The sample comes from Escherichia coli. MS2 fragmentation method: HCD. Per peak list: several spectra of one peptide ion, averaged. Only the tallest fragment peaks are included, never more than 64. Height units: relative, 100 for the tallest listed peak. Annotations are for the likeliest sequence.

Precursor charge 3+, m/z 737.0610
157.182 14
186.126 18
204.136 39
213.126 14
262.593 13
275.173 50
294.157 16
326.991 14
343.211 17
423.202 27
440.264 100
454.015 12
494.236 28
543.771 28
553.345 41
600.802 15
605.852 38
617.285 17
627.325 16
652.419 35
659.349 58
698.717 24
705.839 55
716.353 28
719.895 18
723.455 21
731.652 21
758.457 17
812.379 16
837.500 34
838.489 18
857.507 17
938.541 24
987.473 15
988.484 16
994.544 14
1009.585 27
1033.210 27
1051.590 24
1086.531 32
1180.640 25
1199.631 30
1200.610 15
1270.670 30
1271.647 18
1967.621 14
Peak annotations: 440.264 [y4], 553.345 [y5], 652.419 [y6], 837.500 [y8], 1009.585 [y10], 938.541 [y9], 723.455 [y7], 1271.647 [b12], 343.211 [b3], 627.325 [b12-H2O 2+], 1200.610 [b11], 600.802 [b11 2+]
Sequence: SRVEKSEANAQATNAVIPPAR (90%)
Modifications: none
Intensity explained: 30%
Cleavages seen: 8 of 20
Protein match: Uncharacterized protein YidQ (yidQ, P0ADM4)
Species: Escherichia coli
Residues whose order the peaks leave open: S1-V3, E4-Q11, P18-R21